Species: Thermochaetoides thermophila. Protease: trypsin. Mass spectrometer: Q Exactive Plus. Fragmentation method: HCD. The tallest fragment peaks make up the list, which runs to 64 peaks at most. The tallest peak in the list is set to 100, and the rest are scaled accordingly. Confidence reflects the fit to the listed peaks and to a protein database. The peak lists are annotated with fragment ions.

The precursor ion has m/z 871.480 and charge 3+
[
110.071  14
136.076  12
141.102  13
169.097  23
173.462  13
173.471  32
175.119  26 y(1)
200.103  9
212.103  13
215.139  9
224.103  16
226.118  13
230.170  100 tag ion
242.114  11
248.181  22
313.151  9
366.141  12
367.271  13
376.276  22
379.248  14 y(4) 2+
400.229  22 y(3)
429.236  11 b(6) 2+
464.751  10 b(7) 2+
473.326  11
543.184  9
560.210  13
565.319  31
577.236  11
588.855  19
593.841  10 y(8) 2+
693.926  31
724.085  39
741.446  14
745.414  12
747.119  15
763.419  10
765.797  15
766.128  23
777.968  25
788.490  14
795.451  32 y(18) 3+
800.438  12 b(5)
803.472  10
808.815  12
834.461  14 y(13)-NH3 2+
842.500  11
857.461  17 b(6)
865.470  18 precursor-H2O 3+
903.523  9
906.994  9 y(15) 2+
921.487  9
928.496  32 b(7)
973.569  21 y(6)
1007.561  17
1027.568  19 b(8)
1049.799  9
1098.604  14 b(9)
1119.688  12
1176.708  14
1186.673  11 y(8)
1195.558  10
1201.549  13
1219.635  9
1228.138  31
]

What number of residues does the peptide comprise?
A total of 20 residues.

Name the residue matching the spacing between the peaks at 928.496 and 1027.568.
The spacing comes out at 99.072. That corresponds to valine (V), residue mass 99.068.

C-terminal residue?
Arginine, symbol R.

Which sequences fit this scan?
1. [Acetyl]-ADVDK[TMT6plex]GAVAQAENVSEK[TMT6plex]PQR, probability 0.90